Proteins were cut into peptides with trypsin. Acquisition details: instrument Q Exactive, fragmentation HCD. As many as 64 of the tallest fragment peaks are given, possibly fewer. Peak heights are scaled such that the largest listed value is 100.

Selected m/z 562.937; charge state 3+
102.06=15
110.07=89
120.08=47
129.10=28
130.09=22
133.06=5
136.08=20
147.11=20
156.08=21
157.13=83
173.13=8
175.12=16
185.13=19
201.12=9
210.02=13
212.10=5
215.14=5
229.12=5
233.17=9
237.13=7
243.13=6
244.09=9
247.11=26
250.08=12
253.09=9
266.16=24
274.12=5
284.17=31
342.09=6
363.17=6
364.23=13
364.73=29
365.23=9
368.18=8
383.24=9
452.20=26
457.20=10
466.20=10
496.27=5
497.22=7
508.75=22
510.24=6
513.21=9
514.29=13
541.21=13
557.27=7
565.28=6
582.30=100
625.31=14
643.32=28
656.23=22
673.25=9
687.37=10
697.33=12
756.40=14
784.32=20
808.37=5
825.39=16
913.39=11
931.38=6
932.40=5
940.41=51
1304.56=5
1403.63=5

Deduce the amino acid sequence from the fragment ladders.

Given a precursor m/z of 562.937 and a charge of 3+, the neutral mass equals 1685.789 Da.

Reading the y ions from the C-terminus, with water plus a proton (19.018) as the start:
y1 147.11: +128.09 = K
y2 284.17: +137.06 = H
y3 383.24: +99.07 = V
y4 514.29: +131.05 = M
y5 643.32: +129.03 = E
y6 756.40: +113.08 = L/I
Last y ion to MH+: 930.40 = an unassigned stretch

b-ion ladder, read starting at the N-terminus, from a single proton (1.007):
b(n) 541.21: +540.20 = an unassigned stretch
b(n) 656.23: +115.02 = D
b(n) 784.32: +128.09 = K
b(n) 931.38: +147.06 = F
b(n) 1304.56: +373.18 = an unassigned stretch
b(n) 1403.63: +99.07 = V
Whole peptide (MH+, less water) minus the last b ion: 265.16 = a gap that may be H + K (this step gives no order)

Putting the steps together: [gap 540.20]DKFLEMVHK. This is not a full sequence. Mass does not tell L from I, so L stands for either.

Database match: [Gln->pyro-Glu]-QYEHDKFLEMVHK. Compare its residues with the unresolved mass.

540.20: [Gln->pyro-Glu]-QYEH, 540.197 by calculation
Peptide mass: 1685.787 Da (calculated).

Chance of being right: 0.99
Fragment matches:
102.06 immonium E
110.07 immonium H
120.08 immonium F
129.10 y1-H2O
130.09 y1-NH3
136.08 immonium Y
147.11 y1
247.11 a2
266.16 y2-H2O
284.17 y2
365.23 y3-H2O
368.18 int. MVH
383.24 y3
457.20 b7-H2O(2+)
466.20 b7(2+)
496.27 y4-H2O
497.22 int. EMVH
513.21 a4
514.29 y4
541.21 b4
557.27 precursor-NH3(3+)
625.31 y5-H2O
643.32 y5
656.23 b5
756.40 y6
784.32 b6
913.39 b7-H2O
931.38 b7
1304.56 b10
1403.63 b11